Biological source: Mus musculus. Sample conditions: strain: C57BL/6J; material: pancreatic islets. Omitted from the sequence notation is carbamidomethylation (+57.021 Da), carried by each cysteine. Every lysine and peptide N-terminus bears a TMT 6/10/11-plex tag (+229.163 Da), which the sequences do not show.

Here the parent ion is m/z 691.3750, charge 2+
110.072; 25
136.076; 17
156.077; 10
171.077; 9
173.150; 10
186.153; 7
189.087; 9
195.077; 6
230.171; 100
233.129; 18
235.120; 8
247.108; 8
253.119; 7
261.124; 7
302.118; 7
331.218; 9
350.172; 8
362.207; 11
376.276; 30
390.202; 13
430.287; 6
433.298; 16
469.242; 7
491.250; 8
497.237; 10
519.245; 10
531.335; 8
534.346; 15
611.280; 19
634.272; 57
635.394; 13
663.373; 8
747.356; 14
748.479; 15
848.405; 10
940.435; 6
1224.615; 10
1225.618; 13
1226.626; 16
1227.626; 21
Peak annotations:
376.276	y1+
433.298	y2+
534.346	y3+
635.394	y4+
748.479	y5+
390.202	b1+
519.245	b2+
634.272	b3+
747.356	b4+
848.405	b5+
362.207	a1+
491.250	a2+
230.171	intact tag
Peptide: CEDLTTGK
ID confidence: secure
PTMs: only the fixed ones; Molecular formula: C52[13C]8H102N12[15N]2O20S; Monoisotopic mass: 1380.7325 Da; Error: +2.2 ppm; Backbone bonds with an ion: 7 of 7; From protein: Attractin (Atrn, Q9WU60); Location: 1079-1086; Taxon: Mus musculus; Measured neutral mass: 1380.735 Da; Order not fixed by the main ion series: none